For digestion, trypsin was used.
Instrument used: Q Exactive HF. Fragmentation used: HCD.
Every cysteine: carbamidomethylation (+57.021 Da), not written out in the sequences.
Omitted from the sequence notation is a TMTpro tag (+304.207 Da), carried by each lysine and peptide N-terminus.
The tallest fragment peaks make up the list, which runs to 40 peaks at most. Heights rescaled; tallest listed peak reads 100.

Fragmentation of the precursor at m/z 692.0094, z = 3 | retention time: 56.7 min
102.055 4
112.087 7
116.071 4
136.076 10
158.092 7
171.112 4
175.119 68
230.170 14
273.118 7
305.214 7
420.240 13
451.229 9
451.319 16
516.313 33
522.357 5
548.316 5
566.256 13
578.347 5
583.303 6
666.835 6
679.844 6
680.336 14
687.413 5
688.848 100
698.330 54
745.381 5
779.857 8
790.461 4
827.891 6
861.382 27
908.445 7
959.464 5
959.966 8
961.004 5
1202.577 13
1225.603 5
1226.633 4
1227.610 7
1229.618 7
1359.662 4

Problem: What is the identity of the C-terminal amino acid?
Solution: Arginine, i.e. R.

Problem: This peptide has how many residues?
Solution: Peptide length = 14 residues.

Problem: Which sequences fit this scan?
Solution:
#1 DYDPTNRYNDLLDR: confident, 99%

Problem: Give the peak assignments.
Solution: 688.848 (y11 2+), 175.119 (y1), 698.330 (b3), 516.313 (y4), 680.336 (y11-NH3 2+), 420.240 (b1), 136.076 (imm(Y)), 779.857 (b10 2+), 908.445 (y7), 273.118 (y2-NH3), 305.214 (whole tag), 112.087 (imm(R-NH3)), 158.092 (y1-NH3), 679.844 (y11-H2O 2+), 827.891 (y13 2+), 583.303 (b2), 745.381 (y6), 1359.662 (y11-NH3)

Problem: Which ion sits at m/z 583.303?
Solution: The ion at m/z 583.303 is b2, corresponding to the first 2 residues (DY), charge 1+.